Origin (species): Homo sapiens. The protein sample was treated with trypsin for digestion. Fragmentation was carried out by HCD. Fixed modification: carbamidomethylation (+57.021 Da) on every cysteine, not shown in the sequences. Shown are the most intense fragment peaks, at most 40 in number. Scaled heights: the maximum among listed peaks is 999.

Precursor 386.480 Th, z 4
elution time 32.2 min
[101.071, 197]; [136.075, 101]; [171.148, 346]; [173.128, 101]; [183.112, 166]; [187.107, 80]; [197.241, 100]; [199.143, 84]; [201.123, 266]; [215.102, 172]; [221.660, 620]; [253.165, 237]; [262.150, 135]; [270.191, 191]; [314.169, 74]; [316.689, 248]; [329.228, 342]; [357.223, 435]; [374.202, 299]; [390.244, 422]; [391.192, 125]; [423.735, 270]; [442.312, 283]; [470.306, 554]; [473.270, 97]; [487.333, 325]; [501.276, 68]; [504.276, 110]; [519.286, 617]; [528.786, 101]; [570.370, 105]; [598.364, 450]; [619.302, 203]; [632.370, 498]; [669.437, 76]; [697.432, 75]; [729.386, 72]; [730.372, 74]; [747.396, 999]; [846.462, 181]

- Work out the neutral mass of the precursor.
  1541.891 Da. Working: subtract the proton mass 1.00728 from the m/z, then multiply by 4.

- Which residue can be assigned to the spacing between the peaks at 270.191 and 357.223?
  The difference is 87.032, which corresponds to serine (S), residue mass 87.032.

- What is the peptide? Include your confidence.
  LRSLQVVDLESRK (confidence 90%)

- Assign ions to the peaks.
  y3 390.24, y4 519.29, y5 632.37, y5++ 316.69, y6 747.40, y6++ 374.20, y7 846.46, y7++ 423.74, y8++ 473.27, b2 270.19, b3 357.22, b4 470.31, b5 598.36, b6 697.43, y4-H2O 501.28, y6-H2O 729.39, y6-NH3 730.37, y9-NH3++ 528.79, b2-NH3 253.17, a3 329.23, a4 442.31, a5 570.37, a6 669.44, int. VV-CO 171.15, int. SL-CO 173.13, int. SL-H2O 183.11, int. VD-CO 187.11, int. VV 199.14, int. SL 201.12, int. VD 215.10, int. VVD 314.17, imm. Q 101.07

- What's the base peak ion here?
  At m/z 747.396: y6, corresponding to the last 6 residues (DLESRK), charge 1+.

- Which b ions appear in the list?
  b2, b3, b4, b5 and b6.

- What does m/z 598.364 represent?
  m/z 598.364 is assigned as b5, that is, the first 5 residues (LRSLQ), charge 1+.